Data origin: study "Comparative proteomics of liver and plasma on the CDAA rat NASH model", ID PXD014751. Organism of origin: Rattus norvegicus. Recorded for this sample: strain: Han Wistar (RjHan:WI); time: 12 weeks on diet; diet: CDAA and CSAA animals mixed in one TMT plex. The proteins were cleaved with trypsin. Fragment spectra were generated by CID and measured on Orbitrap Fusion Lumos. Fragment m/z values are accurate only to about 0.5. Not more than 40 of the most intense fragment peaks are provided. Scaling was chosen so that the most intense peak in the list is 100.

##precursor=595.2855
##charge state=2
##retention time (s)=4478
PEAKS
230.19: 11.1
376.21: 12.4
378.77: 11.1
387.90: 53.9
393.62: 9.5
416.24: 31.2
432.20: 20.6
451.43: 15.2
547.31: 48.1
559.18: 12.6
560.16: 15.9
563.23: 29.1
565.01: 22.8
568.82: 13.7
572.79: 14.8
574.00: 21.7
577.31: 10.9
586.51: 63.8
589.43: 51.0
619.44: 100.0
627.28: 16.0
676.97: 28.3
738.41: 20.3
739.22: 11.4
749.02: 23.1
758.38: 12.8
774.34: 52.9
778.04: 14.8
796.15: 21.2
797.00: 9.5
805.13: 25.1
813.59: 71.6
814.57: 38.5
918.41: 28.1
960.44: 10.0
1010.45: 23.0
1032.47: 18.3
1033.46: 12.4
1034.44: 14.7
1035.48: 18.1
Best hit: (+229.16)-GEPNMC(+57.02)PR, 99%
Mods: a TMT 6/10/11-plex tag on the N-terminus and carbamidomethylation on C6; Cleavages seen: 4 of 7; Neutral mass: 1188.556 Da; Order not fixed by the main ion series: G1-E2, P3-N4, P7-R8
Ions assigned:
387.90: y6++
416.24: b2
432.20: y3
563.23: y4
586.51: p-H2O++
627.28: b4
758.38: b5
774.34: y6
918.41: b6